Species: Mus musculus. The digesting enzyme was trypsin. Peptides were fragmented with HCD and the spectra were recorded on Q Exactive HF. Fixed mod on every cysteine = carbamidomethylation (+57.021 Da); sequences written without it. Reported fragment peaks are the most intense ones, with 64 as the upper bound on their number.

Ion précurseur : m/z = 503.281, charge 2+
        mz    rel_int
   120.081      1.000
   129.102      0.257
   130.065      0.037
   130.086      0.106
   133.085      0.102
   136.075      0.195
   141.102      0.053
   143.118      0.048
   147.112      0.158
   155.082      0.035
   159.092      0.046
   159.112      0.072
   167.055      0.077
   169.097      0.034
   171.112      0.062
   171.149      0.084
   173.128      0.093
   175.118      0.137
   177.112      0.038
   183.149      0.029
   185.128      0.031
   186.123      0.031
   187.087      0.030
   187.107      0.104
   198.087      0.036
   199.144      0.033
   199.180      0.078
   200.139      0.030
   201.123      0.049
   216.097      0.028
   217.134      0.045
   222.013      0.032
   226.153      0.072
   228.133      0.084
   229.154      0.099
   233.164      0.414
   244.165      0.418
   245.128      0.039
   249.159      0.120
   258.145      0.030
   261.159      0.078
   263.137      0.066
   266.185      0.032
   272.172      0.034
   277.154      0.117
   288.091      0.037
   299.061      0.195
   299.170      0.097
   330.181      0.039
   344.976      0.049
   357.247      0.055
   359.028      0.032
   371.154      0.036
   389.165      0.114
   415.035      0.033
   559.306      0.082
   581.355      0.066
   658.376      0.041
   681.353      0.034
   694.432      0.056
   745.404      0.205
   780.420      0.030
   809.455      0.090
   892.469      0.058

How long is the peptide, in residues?
Peptide length = 9 residues.

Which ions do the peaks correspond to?
y1 +K 147.112
y2 +P 244.165
y3 +L 357.247
y5 +SD 559.306
y6 +V 658.376
y7 +S 745.404
y8 +F 892.469
b2 +LF 261.159
y1-H2O 129.102
y1-NH3 130.086
y2-H2O 226.153
b3-H2O 330.181
a2 233.164
int. SV-CO 159.112
int. SV-H2O 169.097
int. SV 187.107
int. SVSD 389.165
F immonium 120.081

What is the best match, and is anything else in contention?
LFSVSDLPK
Conf.: confident, 99%